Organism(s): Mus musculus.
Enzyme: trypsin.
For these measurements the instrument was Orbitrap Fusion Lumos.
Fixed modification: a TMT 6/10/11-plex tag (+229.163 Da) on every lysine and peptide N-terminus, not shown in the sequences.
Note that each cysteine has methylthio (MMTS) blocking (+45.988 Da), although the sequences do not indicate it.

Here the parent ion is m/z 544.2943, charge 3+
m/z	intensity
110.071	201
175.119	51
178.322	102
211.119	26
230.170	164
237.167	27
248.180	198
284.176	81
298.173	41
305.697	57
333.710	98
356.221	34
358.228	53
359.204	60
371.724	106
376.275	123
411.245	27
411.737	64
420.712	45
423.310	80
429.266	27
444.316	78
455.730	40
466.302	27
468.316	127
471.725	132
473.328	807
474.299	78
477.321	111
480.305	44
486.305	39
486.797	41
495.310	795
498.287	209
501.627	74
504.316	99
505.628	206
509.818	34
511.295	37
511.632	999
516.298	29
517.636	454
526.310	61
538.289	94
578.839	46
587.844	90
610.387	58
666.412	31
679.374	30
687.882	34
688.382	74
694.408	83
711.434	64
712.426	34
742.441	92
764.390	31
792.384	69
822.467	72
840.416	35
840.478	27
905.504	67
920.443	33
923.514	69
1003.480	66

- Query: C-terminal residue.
  K, that is, lysine.

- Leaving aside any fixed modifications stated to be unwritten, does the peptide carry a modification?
  Yes, record phosphorylation on S3.

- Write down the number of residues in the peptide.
  10 residues long.

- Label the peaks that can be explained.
  376.275 [y1]; 473.328 [y2]; 237.167 [y2^2]; 610.387 [y3]; 305.697 [y3^2]; 711.434 [y4]; 356.221 [y4^2]; 358.228 [b1]; 429.266 [b2]; 792.384 [b5]; 920.443 [b6]; 411.245 [y5-H2O^2]; 411.737 [y5-NH3^2]; 498.287 [b3-H3PO4]; 694.408 [b5-H3PO4]; 822.467 [b6-H3PO4]; 923.514 [b7-H3PO4]; 1003.480 [b7-H2O]; 764.390 [a5]; 511.632 [parent-H3PO4^3]; 538.289 [parent-H2O^3]; 110.071 [immonium H]; 230.170 [whole tag]

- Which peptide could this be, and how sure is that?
  QAS[Phospho]PVQTHPK
Posterior probability: 99%

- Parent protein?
  Caspase recruitment domain family, member 6 (Card6, E9PWH2), residues 807 to 816.

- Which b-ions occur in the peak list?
  b1, b2, b5 and b6.

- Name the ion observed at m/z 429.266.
  m/z: 429.266 | Ion: b2 | Description: the first 2 residues (QA), charge 1+